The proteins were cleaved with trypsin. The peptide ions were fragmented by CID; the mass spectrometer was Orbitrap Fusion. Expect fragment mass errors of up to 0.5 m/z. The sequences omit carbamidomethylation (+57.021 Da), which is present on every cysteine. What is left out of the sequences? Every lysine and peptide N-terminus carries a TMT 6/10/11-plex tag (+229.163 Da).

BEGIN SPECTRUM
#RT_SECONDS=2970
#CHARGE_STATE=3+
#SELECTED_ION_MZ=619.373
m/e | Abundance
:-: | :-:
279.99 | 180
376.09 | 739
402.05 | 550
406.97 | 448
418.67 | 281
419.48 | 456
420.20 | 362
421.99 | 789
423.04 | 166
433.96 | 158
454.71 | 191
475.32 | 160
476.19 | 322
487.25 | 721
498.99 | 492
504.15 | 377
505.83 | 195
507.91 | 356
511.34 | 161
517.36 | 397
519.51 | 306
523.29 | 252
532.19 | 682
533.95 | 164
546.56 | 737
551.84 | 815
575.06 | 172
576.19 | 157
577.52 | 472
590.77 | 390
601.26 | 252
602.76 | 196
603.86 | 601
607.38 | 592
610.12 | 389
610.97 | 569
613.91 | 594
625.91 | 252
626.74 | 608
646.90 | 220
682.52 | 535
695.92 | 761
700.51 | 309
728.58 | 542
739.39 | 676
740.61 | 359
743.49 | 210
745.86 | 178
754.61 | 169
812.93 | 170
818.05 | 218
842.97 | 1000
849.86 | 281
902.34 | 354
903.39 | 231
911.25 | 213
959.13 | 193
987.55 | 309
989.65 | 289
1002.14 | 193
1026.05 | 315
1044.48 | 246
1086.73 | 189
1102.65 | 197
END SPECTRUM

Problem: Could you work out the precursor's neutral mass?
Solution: Taking the proton mass 1.00728 off the m/z and then multiplying by 3 gives 1855.097 Da.

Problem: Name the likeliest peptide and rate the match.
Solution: GDDLIVFLHIQK
Confidence in the match: high, 99%
Runners-up: none close

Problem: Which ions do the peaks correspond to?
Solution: y1+ at 376.09, b2+ at 402.05, b6++ at 421.99, y2+ at 504.15, y6++ at 507.91, b8++ at 551.84, y8++ at 613.91